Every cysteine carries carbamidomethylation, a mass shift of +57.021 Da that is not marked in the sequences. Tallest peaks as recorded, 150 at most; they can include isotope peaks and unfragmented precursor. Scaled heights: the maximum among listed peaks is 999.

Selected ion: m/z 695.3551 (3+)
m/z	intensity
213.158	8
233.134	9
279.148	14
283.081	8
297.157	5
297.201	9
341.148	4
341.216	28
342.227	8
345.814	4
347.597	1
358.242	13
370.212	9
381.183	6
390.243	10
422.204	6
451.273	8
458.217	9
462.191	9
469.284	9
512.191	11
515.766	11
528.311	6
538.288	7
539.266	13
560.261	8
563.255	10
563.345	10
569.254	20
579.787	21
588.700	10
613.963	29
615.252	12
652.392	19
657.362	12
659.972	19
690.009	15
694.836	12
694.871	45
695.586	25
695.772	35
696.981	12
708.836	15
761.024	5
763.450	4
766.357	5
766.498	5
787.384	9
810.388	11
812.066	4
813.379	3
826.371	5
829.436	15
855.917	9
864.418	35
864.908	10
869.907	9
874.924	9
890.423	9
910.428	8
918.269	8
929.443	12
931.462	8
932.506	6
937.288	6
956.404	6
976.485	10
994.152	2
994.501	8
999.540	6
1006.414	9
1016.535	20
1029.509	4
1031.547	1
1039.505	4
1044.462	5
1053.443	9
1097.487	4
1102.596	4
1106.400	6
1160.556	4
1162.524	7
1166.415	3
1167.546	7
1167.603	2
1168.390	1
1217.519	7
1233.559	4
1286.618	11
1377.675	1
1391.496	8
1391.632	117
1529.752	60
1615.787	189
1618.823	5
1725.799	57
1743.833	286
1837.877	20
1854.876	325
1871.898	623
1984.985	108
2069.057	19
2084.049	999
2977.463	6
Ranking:
1. VIQQSLEQEEAEHK[hydroxyisobutyryl]TTK 85%
2. another sequence or form 15%
Calculated mass: 2083.0433 Da | Explained intensity: 73% | Protein: Rho-associated protein kinase 2 (Rock2, P70336) | Precursor neutral mass: 2083.043 Da | Stretches of unproven order: S5-E7, E10-A11, E12-H13, K14-K17
Peak assignments: b2 (213.158) | b3 (341.216) | b4-H2O (451.273) | b4 (469.284) | b5-H2O (538.288) | y4 (563.345) | y9^2 (579.787) | y6 (829.436) | b15-NH3^2 (910.428) | y8 (1029.509) | b10-NH3 (1167.546) | y10 (1286.618) | y13 (1615.787) | y14-H2O (1725.799) | y14 (1743.833) | y15-NH3 (1854.876) | y15 (1871.898) | y16 (1984.985) | precursor (2084.049)

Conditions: Source organism: Mus musculus. Conditions of this sample: material: kidney. The protease here was trypsin. Analysis was carried out on timsTOF Pro. These are deconvoluted peaks, so an ion of higher charge, the precursor included, can appear at its 1+ m/z.